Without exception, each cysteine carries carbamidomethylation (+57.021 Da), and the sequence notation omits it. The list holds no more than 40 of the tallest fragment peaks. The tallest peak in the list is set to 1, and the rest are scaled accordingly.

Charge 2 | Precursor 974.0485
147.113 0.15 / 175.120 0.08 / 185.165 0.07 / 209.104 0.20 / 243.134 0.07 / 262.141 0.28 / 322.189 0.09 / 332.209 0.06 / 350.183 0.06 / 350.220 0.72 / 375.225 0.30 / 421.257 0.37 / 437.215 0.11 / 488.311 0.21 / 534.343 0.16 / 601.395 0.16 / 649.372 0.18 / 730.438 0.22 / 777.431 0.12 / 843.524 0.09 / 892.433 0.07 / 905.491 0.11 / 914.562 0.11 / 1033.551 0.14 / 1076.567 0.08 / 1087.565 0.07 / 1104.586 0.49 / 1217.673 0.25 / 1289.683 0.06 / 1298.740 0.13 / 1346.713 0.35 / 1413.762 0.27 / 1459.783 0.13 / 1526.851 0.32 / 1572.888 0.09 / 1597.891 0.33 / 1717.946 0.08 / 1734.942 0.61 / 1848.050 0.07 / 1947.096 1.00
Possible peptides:
1. VLHALDQQQAIELLLDK	0.99
Precursor mass error: -0.6 ppm; Cleavages seen: 16 of 16; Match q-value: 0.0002; Source protein: Transcription termination factor Rho (rho, A0ABY3YY75); Protein's organism: Streptomyces rimosus; Neutral mass: 1946.082 Da
Explained peaks: 147.11 is y1+ | 185.17 is a2+ | 209.10 is HA internal | 243.13 is IE internal | 262.14 is y2+ | 322.19 is LHA internal | 332.21 is b3-H2O+ | 350.22 is b3+ | 375.23 is y3+ | 421.26 is b4+ | 437.22 is HALD internal | 488.31 is y4+ | 534.34 is b5+ | 601.40 is y5+ | 649.37 is b6+ | 730.44 is y6+ | 777.43 is b7+ | 843.52 is y7+ | 905.49 is b8+ | 914.56 is y8+ | 1033.55 is b9+ | 1087.57 is b10-NH3+ | 1104.59 is b10+ | 1217.67 is b11+ | 1298.74 is y11+ | 1346.71 is b12+ | 1413.76 is y12+ | 1526.85 is y13+ | 1572.89 is b14+ | 1597.89 is y14+ | 1734.94 is y15+ | 1848.05 is y16+ | 1947.10 is parent+

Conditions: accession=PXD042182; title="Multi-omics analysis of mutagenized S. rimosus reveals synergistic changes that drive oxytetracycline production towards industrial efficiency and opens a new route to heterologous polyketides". The sample analysed here came from Streptomyces rimosus subsp. rimosus. Peptides were produced with trypsin as the protease. Tandem mass spectra were obtained on Q Exactive HF. Fragment m/z values are singly charged equivalents where a charge could be assigned, and as recorded otherwise.